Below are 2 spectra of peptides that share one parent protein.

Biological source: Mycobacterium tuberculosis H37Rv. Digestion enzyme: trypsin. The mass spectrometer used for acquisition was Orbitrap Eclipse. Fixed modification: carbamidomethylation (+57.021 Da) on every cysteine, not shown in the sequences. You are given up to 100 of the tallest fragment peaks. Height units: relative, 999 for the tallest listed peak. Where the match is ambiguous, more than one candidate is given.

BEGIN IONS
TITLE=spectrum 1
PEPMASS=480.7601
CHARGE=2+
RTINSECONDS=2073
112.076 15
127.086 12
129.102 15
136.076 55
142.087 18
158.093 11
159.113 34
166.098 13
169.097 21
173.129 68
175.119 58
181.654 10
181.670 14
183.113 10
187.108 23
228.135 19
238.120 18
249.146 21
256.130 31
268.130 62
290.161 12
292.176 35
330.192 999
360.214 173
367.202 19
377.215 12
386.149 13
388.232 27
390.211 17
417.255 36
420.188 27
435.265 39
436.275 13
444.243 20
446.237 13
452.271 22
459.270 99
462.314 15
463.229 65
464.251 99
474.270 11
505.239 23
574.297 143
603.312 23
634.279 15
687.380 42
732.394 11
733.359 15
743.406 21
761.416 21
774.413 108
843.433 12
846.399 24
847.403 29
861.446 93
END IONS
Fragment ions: 175.119 [y1 +R]; 388.232 [y4 +AAA]; 459.270 [y5 +A]; 574.297 [y6 +D]; 687.380 [y7 +I]; 774.413 [y8 +S]; 861.446 [y9 +S]; 187.108 [b2 +VS]; 158.093 [y1-NH3]; 843.433 [y9-H2O]; 169.097 [b2-H2O]; 256.130 [b3-H2O]; 159.113 [a2]
Best match: VSSIDAAAAR (99%)

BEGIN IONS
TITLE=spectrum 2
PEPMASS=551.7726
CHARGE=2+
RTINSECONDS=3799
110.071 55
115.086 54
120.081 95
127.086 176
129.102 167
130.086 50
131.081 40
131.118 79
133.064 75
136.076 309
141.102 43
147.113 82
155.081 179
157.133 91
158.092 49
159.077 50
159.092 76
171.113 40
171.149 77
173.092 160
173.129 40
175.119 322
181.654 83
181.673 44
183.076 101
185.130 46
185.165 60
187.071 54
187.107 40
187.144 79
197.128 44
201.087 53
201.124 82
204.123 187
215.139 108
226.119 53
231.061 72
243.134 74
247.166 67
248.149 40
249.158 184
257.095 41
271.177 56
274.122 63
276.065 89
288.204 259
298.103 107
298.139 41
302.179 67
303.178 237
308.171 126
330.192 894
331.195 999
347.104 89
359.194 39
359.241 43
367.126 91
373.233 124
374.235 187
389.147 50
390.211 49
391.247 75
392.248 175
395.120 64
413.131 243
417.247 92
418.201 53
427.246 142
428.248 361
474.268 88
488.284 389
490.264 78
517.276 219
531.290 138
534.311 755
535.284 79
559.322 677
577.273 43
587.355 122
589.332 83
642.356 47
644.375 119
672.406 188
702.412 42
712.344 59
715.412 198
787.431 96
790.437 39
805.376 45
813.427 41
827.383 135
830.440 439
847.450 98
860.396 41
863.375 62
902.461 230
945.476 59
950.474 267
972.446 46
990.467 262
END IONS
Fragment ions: 175.119 [y1 +R]; 288.204 [y2 +L]; 417.247 [y3 +E]; 488.284 [y4 +A]; 559.322 [y5 +A]; 672.406 [y6 +L]; 787.431 [y7 +D]; 902.461 [y8 +D]; 201.087 [b2 +EA]; 158.092 [y1-NH3]; 271.177 [y2-NH3]; 183.076 [b2-H2O]; 298.103 [b3-H2O]; 413.131 [b4-H2O]; 173.092 [a2]
Best match: EADDLAAELR (99%)
Probable co-eluting peptide: ICDALLDGAR, charge 2, m/z 552.28; its peaks: 274.122 [b2]; 303.178 [y3]; 531.290 [y5]; 644.375 [y6]; 715.412 [y7]; 830.440 [y8]; 990.467 [y9]

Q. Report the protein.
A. Transcription-repair-coupling factor (mfd, P9WMQ5).

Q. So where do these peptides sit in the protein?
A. EADDLAAELR (71-80), VSSIDAAAAR (867-876).

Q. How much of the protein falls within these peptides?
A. Covered: 20 of 1234 residues = 2%.